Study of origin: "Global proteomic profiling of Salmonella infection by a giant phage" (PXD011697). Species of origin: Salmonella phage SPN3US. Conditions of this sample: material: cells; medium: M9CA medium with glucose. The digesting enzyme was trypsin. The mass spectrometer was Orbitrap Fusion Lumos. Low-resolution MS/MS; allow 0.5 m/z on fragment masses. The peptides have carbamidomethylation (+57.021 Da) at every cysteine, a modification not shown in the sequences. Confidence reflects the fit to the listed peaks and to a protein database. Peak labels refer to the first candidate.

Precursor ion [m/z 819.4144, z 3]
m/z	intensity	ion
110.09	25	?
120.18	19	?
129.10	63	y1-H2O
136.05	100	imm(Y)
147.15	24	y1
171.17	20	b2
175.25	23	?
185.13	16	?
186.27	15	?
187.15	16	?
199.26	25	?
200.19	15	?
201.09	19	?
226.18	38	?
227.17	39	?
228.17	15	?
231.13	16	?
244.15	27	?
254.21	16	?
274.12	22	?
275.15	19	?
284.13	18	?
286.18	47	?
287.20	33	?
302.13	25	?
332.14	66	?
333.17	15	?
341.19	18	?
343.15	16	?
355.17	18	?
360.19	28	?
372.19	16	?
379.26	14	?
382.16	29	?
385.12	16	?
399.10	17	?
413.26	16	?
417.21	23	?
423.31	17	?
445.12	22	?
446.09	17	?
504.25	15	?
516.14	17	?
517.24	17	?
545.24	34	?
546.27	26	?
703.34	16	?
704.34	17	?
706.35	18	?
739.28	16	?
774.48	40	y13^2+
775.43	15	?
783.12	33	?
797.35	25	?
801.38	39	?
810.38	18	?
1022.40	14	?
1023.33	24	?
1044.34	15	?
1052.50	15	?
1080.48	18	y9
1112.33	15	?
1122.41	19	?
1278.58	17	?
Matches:
- LGYSGNTTDPKEIEAAYEELKK, probability 0.90
Modified residues: none
Precursor mass error: +3.9 ppm
Explained intensity: 17%
Backbone bonds with an ion: 4 of 21
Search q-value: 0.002
Measured neutral mass: 2455.221 Da